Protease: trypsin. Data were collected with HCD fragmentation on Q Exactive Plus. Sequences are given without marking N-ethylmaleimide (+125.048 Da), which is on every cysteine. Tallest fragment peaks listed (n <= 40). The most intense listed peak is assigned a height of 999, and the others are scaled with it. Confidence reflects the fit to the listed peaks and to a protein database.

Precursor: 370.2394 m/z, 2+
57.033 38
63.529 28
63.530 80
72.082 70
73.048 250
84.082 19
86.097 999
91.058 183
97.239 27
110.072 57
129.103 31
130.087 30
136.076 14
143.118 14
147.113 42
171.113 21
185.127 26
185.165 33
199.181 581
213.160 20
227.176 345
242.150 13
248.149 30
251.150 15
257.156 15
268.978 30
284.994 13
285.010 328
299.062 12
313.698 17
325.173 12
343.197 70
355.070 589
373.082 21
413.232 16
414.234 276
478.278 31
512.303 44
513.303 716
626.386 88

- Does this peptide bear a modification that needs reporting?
  Modified: yes (a heavy SILAC label on R7).

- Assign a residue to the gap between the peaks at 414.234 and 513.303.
  The peaks are 99.069 apart, matching valine (V) with residue mass 99.068.

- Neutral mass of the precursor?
  A neutral mass of 738.464 Da follows from (m/z − 1.00728) × 2.

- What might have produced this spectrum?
  ILVATGR(+10.01)
Est. probability: 99%

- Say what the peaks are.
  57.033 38 n/a
63.529 28 n/a
63.530 80 n/a
72.082 70 immonium V
73.048 250 n/a
84.082 19 n/a
86.097 999 immonium L/I
91.058 183 n/a
97.239 27 n/a
110.072 57 n/a
129.103 31 n/a
130.087 30 n/a
136.076 14 n/a
143.118 14 int(VA-CO)
147.113 42 n/a
171.113 21 int(VA)
185.127 26 y1
185.165 33 int(LV-CO)
199.181 581 a2
213.160 20 int(LV)
227.176 345 b2
242.150 13 y2
248.149 30 y5-H2O^2
251.150 15 n/a
257.156 15 y5^2
268.978 30 n/a
284.994 13 n/a
285.010 328 n/a
299.062 12 n/a
313.698 17 y6^2
325.173 12 n/a
343.197 70 y3
355.070 589 n/a
373.082 21 n/a
413.232 16 n/a
414.234 276 y4
478.278 31 n/a
512.303 44 n/a
513.303 716 y5
626.386 88 y6